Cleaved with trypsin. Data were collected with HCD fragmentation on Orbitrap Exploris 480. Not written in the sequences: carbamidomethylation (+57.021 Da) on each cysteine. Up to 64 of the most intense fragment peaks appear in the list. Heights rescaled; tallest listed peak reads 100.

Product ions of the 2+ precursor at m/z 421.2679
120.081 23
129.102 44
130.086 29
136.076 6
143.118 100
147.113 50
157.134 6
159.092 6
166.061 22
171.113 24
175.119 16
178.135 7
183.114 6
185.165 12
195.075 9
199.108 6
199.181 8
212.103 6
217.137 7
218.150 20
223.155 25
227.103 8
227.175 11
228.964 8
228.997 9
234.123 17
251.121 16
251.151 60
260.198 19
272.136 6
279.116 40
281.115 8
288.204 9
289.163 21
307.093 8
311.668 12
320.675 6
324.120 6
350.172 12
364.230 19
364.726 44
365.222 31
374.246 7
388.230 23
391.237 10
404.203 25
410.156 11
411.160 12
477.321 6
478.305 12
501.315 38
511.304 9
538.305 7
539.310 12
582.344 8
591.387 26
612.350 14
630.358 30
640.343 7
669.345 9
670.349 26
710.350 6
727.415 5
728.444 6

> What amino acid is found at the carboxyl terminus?
Lysine [K].

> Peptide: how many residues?
The peptide has 7 residues.

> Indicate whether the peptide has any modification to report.
No modification to report.

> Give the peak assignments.
147.113 y1, 218.150 y2, 365.222 y3, 478.305 y4, 591.387 y5, 728.444 y6, 364.726 y6^2+, 251.151 b2, 364.230 b3, 477.321 b4, 129.102 y1-H2O, 130.086 y1-NH3, 223.155 a2, 374.246 internal LIF, 511.304 internal HLIF, 120.081 imm. F

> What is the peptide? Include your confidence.
LHLIFAK 99%